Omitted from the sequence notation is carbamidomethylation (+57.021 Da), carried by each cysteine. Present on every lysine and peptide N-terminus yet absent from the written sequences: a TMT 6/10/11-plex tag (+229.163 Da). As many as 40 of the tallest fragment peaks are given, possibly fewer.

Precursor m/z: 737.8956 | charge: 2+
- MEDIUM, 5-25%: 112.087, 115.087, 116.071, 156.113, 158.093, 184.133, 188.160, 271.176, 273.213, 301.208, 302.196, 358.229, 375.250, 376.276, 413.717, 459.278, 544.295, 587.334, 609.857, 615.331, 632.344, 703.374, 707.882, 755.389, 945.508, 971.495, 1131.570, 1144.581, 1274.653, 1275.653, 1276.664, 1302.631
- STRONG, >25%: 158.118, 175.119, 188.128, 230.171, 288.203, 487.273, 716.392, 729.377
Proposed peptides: {"AGEGAR(cit)AGASELR": "80%"}
Precursor neutral mass: 1473.777 Da
Assignments: 112.09: R-NH3 immonium, 158.09: y1-NH3, 175.12: y1, 230.17: tag ion, 271.18: y2-NH3, 273.21: a1, 288.20: y2, 301.21: b1, 358.23: b2, 413.72: b7-NH3^2+, 459.28: a3, 487.27: b3, 544.30: b4, 587.33: a5, 615.33: b5, 632.34: y6, 703.37: y7, 729.38: prec-NH3^2+, 755.39: b6-NH3

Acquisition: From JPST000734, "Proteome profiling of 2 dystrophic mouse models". Sample organism: Mus musculus. Sample conditions: strain: C57BL/6 background; material: tibialis anterior muscle; health: mixed: healthy and Duchenne muscular dystrophy models; time: 80 weeks of age; multiplexed genotypes: wild type, mdx, mdx52 (3 mice each); fraction: IEF fraction 46. The peptides come from proteins digested with trypsin. Run on Q Exactive, fragmented with HCD.